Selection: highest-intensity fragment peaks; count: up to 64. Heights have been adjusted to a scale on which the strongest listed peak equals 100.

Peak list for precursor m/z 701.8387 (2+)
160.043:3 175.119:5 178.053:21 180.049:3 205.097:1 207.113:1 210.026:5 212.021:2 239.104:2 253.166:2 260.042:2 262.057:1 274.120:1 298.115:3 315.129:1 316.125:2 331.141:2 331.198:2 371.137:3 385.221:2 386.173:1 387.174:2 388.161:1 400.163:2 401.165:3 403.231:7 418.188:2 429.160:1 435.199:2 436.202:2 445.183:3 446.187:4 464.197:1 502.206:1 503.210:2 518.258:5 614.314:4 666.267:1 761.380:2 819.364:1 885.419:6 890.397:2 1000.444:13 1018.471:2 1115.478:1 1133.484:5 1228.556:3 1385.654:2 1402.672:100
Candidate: IRDQAWDDVER
Conf.: 99%
Formula: C59H91N19O21
Theoretical neutral mass: 1401.6637 Da
Explained intensity: 63%
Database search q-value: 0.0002
Source protein: U3 small nucleolar ribonucleoprotein protein MPP10 (Mphosph10, Q810V0)
Taxon: Mus musculus
Neutral mass: 1401.663 Da
Identified fragments: 175.119 = y1 | 403.231 = y3 | 518.258 = y4 | 819.364 = y6 | 890.397 = y7 | 1018.471 = y8 | 1133.484 = y9 | 385.221 = b3 | 885.419 = b7 | 1000.444 = b8 | 1228.556 = b10 | 1115.478 = y9-18 | 253.166 = b2-17 | 1402.672 = p | 315.129 = internal DQA

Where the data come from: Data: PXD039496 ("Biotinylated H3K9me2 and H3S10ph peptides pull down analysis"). Source organism: Mus musculus. Experimental condition: strain: EGFP-SSC cell line; material: spermatogonial stem cell lysate; treatment: H3K9me2 peptide bait; time: 48 h differentiation co-culture; extract: biotin-streptavidin peptide pull-down, on-bead digest. Proteins were digested with trypsin. The peptides were measured on Orbitrap Fusion Lumos. Note that fragments of known charge are reported as if singly charged.